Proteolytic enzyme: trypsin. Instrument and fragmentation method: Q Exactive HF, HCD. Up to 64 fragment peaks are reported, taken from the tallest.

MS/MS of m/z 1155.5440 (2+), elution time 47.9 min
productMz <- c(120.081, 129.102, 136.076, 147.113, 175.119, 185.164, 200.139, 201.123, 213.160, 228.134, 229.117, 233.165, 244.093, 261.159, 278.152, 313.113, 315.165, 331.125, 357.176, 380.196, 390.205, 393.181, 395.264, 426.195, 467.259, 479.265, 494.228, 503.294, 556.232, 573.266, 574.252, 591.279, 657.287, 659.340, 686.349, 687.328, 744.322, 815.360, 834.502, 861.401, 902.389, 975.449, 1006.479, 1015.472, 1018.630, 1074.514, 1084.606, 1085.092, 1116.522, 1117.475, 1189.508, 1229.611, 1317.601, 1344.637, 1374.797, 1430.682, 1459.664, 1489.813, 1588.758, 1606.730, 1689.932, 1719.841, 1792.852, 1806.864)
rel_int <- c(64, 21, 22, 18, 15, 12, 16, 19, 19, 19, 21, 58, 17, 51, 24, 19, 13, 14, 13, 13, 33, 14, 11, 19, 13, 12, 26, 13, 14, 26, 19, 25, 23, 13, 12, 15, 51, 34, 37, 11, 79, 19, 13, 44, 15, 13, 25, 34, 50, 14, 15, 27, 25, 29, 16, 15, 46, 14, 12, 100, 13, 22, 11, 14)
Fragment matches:
mz,ion
120.08,immonium F
129.10,y1-H2O
136.08,immonium Y
147.11,y1
201.12,internal SI
229.12,internal DL
233.17,a2
244.09,internal EN
261.16,b2
278.15,y2
313.11,internal ENS-H2O
315.17,internal NSI
331.13,internal ENS
357.18,internal LEN
390.21,b3
393.18,y3
494.23,y4
573.27,b5-H2O
574.25,b5-NH3
591.28,b5
657.29,y5
686.35,b6-H2O
687.33,b6-NH3
744.32,y6
815.36,y7
902.39,y8
1015.47,y9
1116.52,y10
1229.61,y11
1344.64,y12
1459.66,y13
1606.73,y14
1806.86,y16
Call: FLENSIFDDLTLSASYTDMK 99%
Modified residues: none
Monoisotopic mass: 2309.0773 Da
Explained intensity: 67%
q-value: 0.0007
Measured neutral mass: 2309.073 Da
Residues the ladder does not order: F1-L2